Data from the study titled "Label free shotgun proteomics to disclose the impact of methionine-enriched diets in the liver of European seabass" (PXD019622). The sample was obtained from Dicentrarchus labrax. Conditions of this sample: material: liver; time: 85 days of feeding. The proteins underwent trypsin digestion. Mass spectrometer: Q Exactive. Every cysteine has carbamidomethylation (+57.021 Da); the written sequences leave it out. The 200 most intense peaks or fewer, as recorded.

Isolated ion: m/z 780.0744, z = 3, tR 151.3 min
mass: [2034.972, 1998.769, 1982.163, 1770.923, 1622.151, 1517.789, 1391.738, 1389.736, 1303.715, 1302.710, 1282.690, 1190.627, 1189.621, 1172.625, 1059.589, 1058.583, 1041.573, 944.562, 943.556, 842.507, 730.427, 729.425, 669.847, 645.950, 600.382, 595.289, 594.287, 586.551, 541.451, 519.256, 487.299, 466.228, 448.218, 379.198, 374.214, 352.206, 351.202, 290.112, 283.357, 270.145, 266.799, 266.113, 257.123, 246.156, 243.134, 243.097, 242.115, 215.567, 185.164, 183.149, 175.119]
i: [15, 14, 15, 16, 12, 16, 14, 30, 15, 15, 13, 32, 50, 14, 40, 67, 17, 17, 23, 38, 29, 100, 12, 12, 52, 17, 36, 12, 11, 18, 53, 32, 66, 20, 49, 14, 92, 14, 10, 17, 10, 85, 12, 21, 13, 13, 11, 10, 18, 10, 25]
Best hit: (-17.03)-QGPLSAGVQGASLMDTIELLQAR [confident]
Molecular formula: C100H168N28O34S
Theoretical neutral mass: 2337.1998 Da
Explained intensity: 79%
Bonds covered: 17 of 22
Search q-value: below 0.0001
Taxon: Dicentrarchus labrax
Precursor neutral mass: 2337.201 Da
Annotation: 175.119 -> y1 | 243.134 -> int IE | 246.156 -> y2 | 257.123 -> int QGA | 266.113 -> b3 | 351.202 -> a4 | 352.206 -> a4 M+1 | 374.214 -> y3 | 379.198 -> b4 | 448.218 -> b5-H2O | 466.228 -> b5 | 487.299 -> y4 | 519.256 -> b6-H2O | 594.287 -> b7 | 595.289 -> b7 M+1 | 600.382 -> y5 | 729.425 -> y6 | 730.427 -> y6 M+1 | 842.507 -> y7 | 943.556 -> y8 | 944.562 -> y8 M+1 | 1058.583 -> y9 | 1059.589 -> y9 M+1 | 1189.621 -> y10 | 1190.627 -> y10 M+1 | 1302.710 -> y11 | 1303.715 -> y11 M+1 | 1389.736 -> y12 | 1517.789 -> y14